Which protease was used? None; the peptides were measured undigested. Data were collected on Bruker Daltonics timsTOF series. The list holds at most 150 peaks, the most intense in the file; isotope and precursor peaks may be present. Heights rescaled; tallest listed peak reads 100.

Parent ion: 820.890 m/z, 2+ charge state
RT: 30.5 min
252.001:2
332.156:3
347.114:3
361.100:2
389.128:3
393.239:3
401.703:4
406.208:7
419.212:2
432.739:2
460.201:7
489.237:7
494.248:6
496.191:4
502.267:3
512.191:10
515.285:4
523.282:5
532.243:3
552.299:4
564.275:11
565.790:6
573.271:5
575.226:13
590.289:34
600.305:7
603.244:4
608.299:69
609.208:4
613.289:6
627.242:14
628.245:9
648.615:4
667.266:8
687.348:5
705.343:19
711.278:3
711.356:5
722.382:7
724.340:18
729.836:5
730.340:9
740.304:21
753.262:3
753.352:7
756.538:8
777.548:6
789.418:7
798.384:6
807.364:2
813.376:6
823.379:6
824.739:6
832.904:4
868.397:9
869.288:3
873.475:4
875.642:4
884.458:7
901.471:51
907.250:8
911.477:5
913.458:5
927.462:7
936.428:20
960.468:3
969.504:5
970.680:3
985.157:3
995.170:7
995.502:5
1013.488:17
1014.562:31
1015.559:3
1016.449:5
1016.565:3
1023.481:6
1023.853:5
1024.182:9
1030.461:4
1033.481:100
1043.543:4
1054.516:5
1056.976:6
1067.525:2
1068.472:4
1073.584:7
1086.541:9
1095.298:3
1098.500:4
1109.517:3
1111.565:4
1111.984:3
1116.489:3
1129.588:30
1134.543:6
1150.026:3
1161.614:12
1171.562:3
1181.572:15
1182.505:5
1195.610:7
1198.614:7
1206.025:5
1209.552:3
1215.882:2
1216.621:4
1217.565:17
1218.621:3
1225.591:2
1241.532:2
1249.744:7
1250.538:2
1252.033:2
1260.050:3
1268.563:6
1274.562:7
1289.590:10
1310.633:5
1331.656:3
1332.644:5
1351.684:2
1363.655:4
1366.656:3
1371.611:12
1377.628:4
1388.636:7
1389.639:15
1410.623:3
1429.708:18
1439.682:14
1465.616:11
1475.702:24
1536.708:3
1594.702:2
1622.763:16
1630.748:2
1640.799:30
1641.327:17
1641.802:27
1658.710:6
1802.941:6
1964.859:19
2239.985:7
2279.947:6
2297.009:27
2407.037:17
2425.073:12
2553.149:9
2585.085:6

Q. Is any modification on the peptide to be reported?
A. No, nothing to report.

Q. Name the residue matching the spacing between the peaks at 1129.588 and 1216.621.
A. The spacing comes out at 87.033. That corresponds to serine (S), residue mass 87.032.

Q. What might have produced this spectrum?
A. NYKTTPPVLDSDGSF (confidence 99%)

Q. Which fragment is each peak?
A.
512.191: y5
627.242: y6
740.304: y7
936.428: y9
1033.481: y10
1134.543: y11
1363.655: y13
406.208: b3
608.299: b5
705.343: b6
401.703: b7++
901.471: b8
1014.562: b9
1129.588: b10
1216.621: b11
1331.656: b12
1388.636: b13
1475.702: b14
609.208: y6-H2O
1116.489: y11-H2O
1217.565: y12-H2O
489.237: b4-H2O
590.289: b5-H2O
687.348: b6-H2O
884.458: b8-NH3
1111.565: b10-H2O
1198.614: b11-H2O
600.305: b11-NH3++
1371.611: b13-NH3
729.836: b14-NH3++
873.475: a8
347.114: SDGS internal
628.245: y6 13C
730.340: b14-NH3++ 13C
1015.559: b9 13C
1016.565: b9 13C2
1332.644: b12 13C